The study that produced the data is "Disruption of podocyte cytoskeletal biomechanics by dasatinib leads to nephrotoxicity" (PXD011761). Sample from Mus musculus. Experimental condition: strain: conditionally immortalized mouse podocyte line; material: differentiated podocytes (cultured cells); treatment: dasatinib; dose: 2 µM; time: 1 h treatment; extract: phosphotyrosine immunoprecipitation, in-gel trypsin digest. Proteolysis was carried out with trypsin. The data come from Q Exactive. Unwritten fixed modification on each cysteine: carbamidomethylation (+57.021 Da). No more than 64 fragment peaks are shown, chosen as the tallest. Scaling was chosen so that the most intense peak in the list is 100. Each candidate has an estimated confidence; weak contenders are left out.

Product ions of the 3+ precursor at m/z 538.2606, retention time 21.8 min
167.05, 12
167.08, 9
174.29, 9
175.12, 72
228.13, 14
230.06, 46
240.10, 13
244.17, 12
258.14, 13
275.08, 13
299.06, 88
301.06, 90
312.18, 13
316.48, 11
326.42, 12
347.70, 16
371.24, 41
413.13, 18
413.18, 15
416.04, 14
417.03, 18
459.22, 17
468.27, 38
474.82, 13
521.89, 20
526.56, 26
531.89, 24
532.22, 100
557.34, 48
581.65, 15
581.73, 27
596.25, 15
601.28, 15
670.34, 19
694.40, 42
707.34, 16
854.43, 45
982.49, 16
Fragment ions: y1 175.12, internal SGL 258.14, b2 275.08, y6^2+ 347.70, y3 371.24, b5 532.22, y5 557.34, y6 694.40, y7 854.43, y8 982.49
Match: CNSGLVQCHSVPVR
ID confidence: 99%
Modified residues: only the fixed ones
Intensity explained: 39%
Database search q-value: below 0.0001
Source protein: Tissue-type plasminogen activator (Plat, P11214)
Protein's organism: Mus musculus
Neutral mass: 1611.760 Da